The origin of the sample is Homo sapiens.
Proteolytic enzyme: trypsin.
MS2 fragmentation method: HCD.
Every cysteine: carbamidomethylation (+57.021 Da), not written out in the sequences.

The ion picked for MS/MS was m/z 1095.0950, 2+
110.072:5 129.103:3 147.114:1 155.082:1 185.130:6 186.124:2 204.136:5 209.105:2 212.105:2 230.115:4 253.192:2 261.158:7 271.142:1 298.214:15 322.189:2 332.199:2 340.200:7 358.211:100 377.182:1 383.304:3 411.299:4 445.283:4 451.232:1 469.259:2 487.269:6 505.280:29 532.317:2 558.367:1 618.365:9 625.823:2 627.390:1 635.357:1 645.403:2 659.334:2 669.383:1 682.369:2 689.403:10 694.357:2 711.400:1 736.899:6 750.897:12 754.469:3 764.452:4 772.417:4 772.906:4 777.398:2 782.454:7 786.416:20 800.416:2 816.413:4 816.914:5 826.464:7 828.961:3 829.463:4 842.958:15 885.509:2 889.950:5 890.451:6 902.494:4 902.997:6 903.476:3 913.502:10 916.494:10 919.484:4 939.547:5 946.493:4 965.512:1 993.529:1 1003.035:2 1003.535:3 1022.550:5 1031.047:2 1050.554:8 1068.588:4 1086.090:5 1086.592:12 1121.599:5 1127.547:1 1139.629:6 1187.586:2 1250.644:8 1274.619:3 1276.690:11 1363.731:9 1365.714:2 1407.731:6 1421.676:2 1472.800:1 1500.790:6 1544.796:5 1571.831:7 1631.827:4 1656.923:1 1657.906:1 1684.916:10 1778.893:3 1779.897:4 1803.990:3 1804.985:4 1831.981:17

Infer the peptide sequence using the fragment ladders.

Precursor record: m/z 1095.0950 | charge 2+ | neutral mass 2188.175 Da.

From the C-terminus, the y series, with water plus one proton (19.018) as its origin:
y1 147.114: +128.096 = K
y2 204.136: +57.022 = G
y3 261.158: +57.022 = G
y4 358.211: +97.053 = P
y5 505.280: +147.069 = F
y6 618.365: +113.085 = L/I
y7 689.403: +71.038 = A
y8 826.464: +137.061 = H
y9 939.547: +113.083 = L/I
y10 1068.588: +129.041 = E
y11 1139.629: +71.041 = A
y12 1276.690: +137.061 = H
y13 1407.731: +131.041 = M
y14 1544.796: +137.065 = H
y15 1631.827: +87.031 = S
y16 1778.893: +147.066 = F
Subtract the last y ion from the whole peptide (MH+): 410.29 = a gap of unknown composition

b-ion series, N-terminus onward, starting at 1.007 (a proton):
b2 185.130: +184.123 = a gap that may be A + L/I (this step gives no order)
b3 298.214: +113.084 = L/I
b4 411.299: +113.085 = L/I
b5 558.367: +147.068 = F
b6 645.403: +87.036 = S
b7 782.454: +137.051 = H
b8 913.502: +131.048 = M
b9 1050.554: +137.052 = H
b10 1121.599: +71.045 = A
b11 1250.644: +129.045 = E
b12 1363.731: +113.087 = L/I
b13 1500.790: +137.059 = H
b14 1571.831: +71.041 = A
b15 1684.916: +113.085 = L/I
b16 1831.981: +147.065 = F

Reading, N- to C-terminus: [gap 184.123]LLFSHMHAELHALFPGGK (unresolved stretches are given as masses). L stands for leucine or isoleucine, which have the same mass.

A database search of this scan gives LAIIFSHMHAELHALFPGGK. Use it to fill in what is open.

184.123 = LA (calculated 184.121)
Total: 2188.162 Da calculated, 2188.175 Da from the precursor.

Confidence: firm
What each peak is: imm(H) 110.072, y1-H2O 129.103, y1 147.114, int(PG) 155.082, b2 185.130, y2-H2O 186.124, y2 204.136, int(HA) 209.105, int(PGG) 212.105, y3 261.158, b3 298.214, int(LHA) 322.189, int(ALF) 332.199, y4-H2O 340.200, y4 358.211, a4 383.304, b4 411.299, int(AIIF) 445.283, int(HAEL) 451.232, int(HALF) 469.259, y5 505.280, b5 558.367, y6 618.365, b11^2 625.823, b6-H2O 627.390, b6 645.403, b12^2 682.369, y7 689.403, b13^2 750.897, a7 754.469, b7-H2O 764.452, y14^2 772.906, b7 782.454, b14^2 786.416, y15^2 816.413, y15^2+i 816.914, y8 826.464, b15^2 842.958, a8 885.509, y16^2 889.950, y16^2+i 890.451, b8 913.502, b16^2 916.494, y9 939.547, y17^2 946.493, b18^2 993.529, y18^2 1003.035, y18^2+i 1003.535, b9 1050.554, y10 1068.588, precursor-H2O^2 1086.090, precursor-NH3^2 1086.592, b10 1121.599, y11 1139.629, b11 1250.644, y12 1276.690, b12 1363.731, y13 1407.731, a13 1472.800, b13 1500.790, y14 1544.796, b14 1571.831, y15 1631.827, a15 1656.923, b15 1684.916, y16 1778.893, y16+i 1779.897, a16 1803.990, a16+i 1804.985, b16 1831.981